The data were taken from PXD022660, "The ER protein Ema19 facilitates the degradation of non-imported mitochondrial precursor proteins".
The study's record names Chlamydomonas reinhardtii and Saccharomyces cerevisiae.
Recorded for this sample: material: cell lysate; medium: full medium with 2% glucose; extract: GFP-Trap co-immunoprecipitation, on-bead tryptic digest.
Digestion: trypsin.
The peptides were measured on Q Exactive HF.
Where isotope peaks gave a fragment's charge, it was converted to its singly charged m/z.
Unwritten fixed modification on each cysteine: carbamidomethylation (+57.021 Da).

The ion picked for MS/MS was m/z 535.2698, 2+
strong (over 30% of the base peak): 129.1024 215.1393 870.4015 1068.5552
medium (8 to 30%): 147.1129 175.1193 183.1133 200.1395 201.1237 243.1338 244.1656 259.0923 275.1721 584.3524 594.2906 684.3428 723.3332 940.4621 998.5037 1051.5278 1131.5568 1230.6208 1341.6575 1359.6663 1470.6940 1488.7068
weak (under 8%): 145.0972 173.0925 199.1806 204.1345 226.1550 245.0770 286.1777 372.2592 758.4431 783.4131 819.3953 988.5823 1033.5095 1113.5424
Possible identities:
1. AKFESTMAGK | confident, 99%
Modifications: none
Chemical formula: C46H76N12O15S
Error: -2.2 ppm
Bonds covered: 7 of 9
Protein match: Protein CAJ1 (CAJ1, P39101)
Species: Saccharomyces cerevisiae
Marked peaks: 129.1024 [y1-H2O], 147.1129 [y1], 183.1133 [b2-NH3], 200.1395 [b2], 204.1345 [y2], 275.1721 [y3], 594.2906 [y6], 723.3332 [y7], 870.4015 [y8], 998.5037 [y9]